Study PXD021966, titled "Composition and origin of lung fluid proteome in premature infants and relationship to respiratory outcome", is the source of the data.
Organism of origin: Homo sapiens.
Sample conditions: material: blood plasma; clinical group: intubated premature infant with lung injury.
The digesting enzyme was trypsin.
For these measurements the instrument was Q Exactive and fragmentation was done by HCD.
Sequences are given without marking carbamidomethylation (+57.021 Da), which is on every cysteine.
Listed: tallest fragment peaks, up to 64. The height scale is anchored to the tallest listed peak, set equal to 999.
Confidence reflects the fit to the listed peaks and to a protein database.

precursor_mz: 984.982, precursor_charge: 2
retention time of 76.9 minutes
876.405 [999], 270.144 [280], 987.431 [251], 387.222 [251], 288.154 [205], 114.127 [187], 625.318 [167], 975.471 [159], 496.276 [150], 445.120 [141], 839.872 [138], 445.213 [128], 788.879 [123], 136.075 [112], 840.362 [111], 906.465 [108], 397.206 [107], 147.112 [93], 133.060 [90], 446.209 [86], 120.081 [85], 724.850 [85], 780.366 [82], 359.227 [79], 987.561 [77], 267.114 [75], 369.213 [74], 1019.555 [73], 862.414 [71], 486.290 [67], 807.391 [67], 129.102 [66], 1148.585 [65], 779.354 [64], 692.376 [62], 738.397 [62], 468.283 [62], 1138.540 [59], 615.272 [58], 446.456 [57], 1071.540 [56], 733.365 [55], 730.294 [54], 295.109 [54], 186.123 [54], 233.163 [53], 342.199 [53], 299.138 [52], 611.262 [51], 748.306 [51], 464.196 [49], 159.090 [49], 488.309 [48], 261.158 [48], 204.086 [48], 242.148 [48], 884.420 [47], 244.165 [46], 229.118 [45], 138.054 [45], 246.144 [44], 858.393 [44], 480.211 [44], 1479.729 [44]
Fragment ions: {"y8": 876.405, "b3-H2O": 270.144, "b4": 387.222, "b3": 288.154, "y9": 975.471, "Imm-Y": 136.075, "y1": 147.112, "Imm-F": 120.081, "a4": 359.227, "b4-H2O": 369.213, "b5": 486.290, "y1-H2O": 129.102, "y7": 779.354, "b5-H2O": 468.283, "y10": 1138.540, "int. PPAFSD": 615.272, "y5": 611.262, "y4": 464.196, "y8-H2O": 858.393}
First choice: SSLVVDETYVPPAFSDDK 90%
PTMs: none
Formula: C88H133N19O32
Calculated monoisotopic mass: 1967.9364 Da
Share of listed intensity explained: 44%
Bond coverage: 10 of 17
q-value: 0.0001
From protein: Alpha-fetoprotein (AFP, P02771)
Position in protein: 513-530
Protein's organism: Homo sapiens
Observed mass: 1967.949 Da
Peptide ends: one end was not made by the enzyme
Residues the ladder does not order: S1-L3, D6-T8, P12-A13, S15-D17